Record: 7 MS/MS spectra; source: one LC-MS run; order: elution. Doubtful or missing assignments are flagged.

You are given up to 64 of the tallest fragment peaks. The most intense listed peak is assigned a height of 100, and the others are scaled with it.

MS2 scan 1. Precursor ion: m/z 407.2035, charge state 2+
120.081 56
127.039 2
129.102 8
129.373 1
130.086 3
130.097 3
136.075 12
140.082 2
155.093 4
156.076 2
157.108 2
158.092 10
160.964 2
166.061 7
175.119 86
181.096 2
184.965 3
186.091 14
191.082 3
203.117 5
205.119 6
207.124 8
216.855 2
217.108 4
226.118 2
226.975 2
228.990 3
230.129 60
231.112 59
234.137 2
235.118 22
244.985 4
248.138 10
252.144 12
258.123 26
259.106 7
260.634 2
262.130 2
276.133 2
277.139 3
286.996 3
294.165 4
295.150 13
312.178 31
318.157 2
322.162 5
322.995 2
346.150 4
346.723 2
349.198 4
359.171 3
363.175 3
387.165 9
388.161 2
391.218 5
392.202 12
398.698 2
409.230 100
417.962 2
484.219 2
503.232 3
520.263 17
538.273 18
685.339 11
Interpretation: unknown
Neutral mass: 812.392 Da

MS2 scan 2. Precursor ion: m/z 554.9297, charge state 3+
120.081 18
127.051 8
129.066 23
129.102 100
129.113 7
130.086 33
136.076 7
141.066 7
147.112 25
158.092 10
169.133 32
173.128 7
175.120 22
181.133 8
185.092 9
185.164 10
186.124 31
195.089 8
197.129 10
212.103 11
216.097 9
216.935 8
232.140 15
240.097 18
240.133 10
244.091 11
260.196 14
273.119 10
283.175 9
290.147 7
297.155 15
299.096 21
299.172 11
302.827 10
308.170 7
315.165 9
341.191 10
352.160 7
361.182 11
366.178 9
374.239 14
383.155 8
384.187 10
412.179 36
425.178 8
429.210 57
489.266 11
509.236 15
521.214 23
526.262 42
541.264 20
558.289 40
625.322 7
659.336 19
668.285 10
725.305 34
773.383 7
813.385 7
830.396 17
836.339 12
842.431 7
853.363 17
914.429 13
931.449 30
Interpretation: unidentified
Neutral mass: 1661.767 Da
Part of the spectrum fits: EQQGFC(cam)EGR (2+), giving y1 175.120, y2 232.140, y3 361.182, y4 521.214, y5 668.285, y6 725.305, y7 853.363

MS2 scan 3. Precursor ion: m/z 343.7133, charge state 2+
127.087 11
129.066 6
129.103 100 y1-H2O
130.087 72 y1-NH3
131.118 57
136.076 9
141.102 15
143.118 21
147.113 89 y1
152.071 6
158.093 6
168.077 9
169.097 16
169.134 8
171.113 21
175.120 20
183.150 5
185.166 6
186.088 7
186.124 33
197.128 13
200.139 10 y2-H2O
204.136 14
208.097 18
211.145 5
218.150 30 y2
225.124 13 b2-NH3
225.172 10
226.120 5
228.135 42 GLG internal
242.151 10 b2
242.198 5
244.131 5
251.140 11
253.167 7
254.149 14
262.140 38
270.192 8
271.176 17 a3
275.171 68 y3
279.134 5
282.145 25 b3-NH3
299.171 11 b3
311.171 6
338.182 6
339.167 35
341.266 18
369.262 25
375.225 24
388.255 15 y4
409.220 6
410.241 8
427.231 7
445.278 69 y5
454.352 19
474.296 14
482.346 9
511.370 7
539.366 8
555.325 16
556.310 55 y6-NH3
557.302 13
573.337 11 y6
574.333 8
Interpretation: LQGLGAK - probable
Protein's organism: Proteus mirabilis; Neutral mass: 685.412 Da; Stretches of unproven order: none

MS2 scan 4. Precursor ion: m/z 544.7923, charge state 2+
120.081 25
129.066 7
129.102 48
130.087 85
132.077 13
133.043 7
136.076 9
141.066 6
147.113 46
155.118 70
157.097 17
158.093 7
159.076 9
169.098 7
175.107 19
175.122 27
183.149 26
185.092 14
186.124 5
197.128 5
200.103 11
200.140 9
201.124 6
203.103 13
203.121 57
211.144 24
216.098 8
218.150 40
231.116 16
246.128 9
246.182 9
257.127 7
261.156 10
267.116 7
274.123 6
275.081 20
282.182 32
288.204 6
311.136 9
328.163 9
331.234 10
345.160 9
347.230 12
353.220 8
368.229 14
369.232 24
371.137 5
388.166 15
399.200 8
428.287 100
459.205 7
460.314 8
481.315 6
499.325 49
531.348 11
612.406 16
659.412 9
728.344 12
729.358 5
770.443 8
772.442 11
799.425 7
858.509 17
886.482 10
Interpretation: no confident match
Neutral mass: 1087.570 Da
Part of the spectrum fits: VMAQQALTVK (2+), giving y1 147.113, b2 231.116, y2 246.182, y3 347.230, y4 460.314, y5 531.348, y6 659.412, y8 858.509

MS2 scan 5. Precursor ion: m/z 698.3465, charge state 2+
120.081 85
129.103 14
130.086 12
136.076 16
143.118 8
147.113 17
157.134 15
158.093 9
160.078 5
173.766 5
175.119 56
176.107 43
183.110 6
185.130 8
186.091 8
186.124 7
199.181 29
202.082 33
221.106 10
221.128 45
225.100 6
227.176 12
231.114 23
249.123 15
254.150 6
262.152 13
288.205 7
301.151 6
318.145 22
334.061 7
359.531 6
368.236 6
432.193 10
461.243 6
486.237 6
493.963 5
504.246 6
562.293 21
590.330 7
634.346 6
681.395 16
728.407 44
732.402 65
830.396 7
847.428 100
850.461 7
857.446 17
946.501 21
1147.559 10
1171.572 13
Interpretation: no reliable match
Neutral mass: 1394.678 Da

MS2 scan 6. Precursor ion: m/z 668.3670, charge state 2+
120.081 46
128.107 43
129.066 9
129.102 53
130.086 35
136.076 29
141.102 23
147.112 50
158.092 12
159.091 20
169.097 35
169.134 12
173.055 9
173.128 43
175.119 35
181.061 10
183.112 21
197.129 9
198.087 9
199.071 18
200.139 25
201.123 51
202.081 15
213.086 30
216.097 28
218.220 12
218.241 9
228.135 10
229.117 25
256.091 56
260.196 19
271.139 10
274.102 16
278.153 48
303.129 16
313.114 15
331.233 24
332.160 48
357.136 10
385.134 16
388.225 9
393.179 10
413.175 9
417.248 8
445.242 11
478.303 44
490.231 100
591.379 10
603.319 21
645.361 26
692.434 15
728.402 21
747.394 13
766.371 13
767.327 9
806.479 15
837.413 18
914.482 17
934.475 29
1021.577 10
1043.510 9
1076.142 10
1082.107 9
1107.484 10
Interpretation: none found
Neutral mass: 1334.719 Da
Part of the spectrum fits: GDTEPAYLPDMK (2+), giving y1 147.112, b2 173.055, b3 274.102, y2 278.153, y3 393.179, y4 490.231, y5 603.319, y7 837.413, y8 934.475

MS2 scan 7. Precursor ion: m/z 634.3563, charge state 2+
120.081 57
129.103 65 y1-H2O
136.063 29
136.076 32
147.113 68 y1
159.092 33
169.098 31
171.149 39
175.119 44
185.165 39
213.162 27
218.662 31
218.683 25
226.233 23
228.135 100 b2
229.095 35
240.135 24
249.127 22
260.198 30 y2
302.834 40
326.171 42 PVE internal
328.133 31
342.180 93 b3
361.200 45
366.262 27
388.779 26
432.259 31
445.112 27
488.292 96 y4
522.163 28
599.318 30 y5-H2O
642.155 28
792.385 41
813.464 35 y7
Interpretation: INNLPVEPMLK - probable
Protein's organism: Proteus mirabilis; Neutral mass: 1266.698 Da; Stretches of unproven order: I1-N2, P5-E7, P8-M9

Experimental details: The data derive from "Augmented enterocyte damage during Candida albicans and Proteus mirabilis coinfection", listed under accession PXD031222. The study covers Candida albicans and Proteus mirabilis HI4320. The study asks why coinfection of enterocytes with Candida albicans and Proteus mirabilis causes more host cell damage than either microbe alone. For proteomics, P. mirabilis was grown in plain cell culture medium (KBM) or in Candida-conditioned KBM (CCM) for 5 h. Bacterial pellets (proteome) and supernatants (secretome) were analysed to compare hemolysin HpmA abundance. Conditions of this sample: strain: HI4320; medium: KBM cell culture medium; treatment: none (unconditioned medium); time: 5 h. Enzyme: trypsin. MS used: Q Exactive HF.